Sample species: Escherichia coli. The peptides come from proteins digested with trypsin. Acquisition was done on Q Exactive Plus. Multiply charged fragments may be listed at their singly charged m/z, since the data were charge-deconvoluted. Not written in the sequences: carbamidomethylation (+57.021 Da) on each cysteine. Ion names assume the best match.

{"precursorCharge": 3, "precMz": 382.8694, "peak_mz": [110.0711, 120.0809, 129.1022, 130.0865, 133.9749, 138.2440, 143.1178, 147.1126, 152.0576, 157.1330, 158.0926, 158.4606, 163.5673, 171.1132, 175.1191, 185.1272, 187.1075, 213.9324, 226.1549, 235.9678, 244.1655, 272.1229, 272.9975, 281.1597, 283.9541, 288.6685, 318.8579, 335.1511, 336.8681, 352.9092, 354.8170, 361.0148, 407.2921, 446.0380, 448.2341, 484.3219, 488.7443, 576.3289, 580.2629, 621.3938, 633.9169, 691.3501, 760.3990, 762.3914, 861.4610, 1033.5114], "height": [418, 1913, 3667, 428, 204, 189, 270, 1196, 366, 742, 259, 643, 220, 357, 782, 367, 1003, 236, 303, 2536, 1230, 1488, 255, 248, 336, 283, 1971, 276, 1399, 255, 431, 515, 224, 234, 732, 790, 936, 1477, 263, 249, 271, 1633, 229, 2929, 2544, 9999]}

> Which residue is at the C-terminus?
It is arginine (R).

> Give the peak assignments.
175.1191 is y1 +R, 335.1511 is y2 +C, 448.2341 is y3 +I, 576.3289 is y4 +K, 288.6685 is y4++, 691.3501 is y5 +D, 762.3914 is y6 +A, 861.4610 is y7 +V, 488.7443 is y8++ +D, 1033.5114 is y9 +G, 171.1132 is b2 +IG, 158.0926 is y1-NH3, 143.1178 is a2, 272.1229 is int. GDV

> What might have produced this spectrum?
IGDVADKICR
Reliability: firm

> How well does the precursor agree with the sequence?
Expected m/z 382.8694; deviation +0.1 ppm.

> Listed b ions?
b2.

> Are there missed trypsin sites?
1; cleavage was missed after K7.

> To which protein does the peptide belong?
Phosphate-specific transport system accessory protein PhoU (phoU, P0A9K7), residues 102 to 111.